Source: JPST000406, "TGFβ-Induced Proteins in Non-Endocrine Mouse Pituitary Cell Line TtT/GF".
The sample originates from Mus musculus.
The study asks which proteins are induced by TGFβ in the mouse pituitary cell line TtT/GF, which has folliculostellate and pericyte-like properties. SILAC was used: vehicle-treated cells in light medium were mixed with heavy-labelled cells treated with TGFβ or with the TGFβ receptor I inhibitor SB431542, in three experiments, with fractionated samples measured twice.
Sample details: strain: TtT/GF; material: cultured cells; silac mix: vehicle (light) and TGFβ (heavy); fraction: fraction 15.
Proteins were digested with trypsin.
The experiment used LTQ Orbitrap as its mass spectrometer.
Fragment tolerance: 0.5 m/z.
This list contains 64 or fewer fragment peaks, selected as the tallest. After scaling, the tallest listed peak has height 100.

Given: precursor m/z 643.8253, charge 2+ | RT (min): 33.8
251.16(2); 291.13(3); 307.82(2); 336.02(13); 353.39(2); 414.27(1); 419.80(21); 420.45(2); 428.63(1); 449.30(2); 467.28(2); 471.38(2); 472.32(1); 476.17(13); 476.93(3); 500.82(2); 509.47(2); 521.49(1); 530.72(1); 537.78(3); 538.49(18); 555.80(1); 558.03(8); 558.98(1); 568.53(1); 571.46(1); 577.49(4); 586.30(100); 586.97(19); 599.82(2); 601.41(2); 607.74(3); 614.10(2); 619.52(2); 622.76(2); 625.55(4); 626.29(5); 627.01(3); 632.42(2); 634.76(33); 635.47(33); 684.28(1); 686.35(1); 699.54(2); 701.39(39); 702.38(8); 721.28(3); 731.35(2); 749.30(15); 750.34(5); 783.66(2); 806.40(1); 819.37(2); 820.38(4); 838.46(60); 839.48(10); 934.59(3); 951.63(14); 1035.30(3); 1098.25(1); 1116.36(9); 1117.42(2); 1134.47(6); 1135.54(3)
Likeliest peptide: DGYIHYGQTVK(+6.02)
Probability correct: 99%
Modified residues: a heavy SILAC label on K11
Monoisotopic mass: 1285.6398 Da
Mass error: -2.9 ppm
Source protein: Recombining binding protein suppressor of hairless (Rbpj, P31266)
Position in protein: 265-275
Species: Mus musculus
Precursor neutral mass: 1285.636 Da
Peak assignments:
mz,ion
538.49,y5
701.39,y6
838.46,y7
419.80,y7^2+
951.63,y8
476.17,y8^2+
558.03,y9^2+
336.02,b3
449.30,b4
586.30,b5
749.30,b6
1035.30,b9
1134.47,b10
820.38,y7-H2O
1116.36,b10-H2O
721.28,a6
634.76,precursor-H2O^2+
702.38,y6 13C
750.34,b6 13C
839.48,y7 13C
1135.54,b10 13C